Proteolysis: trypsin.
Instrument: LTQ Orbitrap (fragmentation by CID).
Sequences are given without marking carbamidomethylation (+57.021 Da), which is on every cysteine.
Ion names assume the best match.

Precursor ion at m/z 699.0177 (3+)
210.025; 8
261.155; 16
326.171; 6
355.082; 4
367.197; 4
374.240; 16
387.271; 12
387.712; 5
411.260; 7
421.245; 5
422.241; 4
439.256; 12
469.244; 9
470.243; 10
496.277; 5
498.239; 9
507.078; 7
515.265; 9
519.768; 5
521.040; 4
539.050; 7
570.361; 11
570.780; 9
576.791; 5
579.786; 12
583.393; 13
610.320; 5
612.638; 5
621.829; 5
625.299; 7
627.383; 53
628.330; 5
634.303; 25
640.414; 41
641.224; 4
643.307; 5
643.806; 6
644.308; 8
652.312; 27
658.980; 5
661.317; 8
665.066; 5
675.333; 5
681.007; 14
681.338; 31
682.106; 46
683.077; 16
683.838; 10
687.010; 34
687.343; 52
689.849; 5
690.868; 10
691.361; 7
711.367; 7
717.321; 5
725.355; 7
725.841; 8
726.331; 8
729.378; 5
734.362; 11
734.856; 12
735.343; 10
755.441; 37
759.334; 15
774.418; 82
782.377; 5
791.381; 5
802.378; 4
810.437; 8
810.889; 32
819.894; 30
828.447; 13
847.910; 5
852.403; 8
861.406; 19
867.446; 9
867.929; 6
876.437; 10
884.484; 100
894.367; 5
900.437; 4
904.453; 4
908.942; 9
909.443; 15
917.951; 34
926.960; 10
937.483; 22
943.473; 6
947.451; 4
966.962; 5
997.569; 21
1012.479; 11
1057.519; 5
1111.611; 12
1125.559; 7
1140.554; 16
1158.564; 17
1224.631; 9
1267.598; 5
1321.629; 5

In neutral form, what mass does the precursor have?
The expression (m/z − 1.00728) × 3 evaluates to 2094.031 Da.

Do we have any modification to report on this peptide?
Yes. To report: oxidation on M13.

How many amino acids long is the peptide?
A total of 19 residues.

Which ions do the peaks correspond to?
261.16 y_2; 326.17 b_3-H2O; 374.24 y_3; 387.71 y_7++; 439.26 b_4-H2O; 469.24 y_8++; 496.28 b_5-H2O; 519.77 y_9++; 570.36 y_5; 576.79 y_10++; 610.32 b_6-H2O; 625.30 y_11-H2O++; 627.38 y_6; 628.33 b_6; 634.30 y_11++; 683.84 y_12++; 711.37 b_7-H2O; 725.36 y_13-H2O++; 725.84 y_13-NH3++; 729.38 b_7; 734.36 y_13++; 774.42 y_7; 782.38 y_14-H2O++; 791.38 y_14++; 810.44 b_8-H2O; 810.89 y_15-H2O++; 819.89 y_15++; 828.45 b_8; 867.93 y_16-NH3++; 876.44 y_16++; 917.95 y_17-H2O++; 926.96 y_17++; 937.48 y_8; 943.47 b_9; 1057.52 b_10; 1140.55 b_11-H2O; 1158.56 b_11; 1267.60 y_11; 1321.63 b_12

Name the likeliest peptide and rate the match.
ELTLGNTVDNTYM(ox)GPVINK, probability 0.99

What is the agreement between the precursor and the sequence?
Expected m/z 699.0174; deviation +0.5 ppm.

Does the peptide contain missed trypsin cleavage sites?
Missed sites: 0.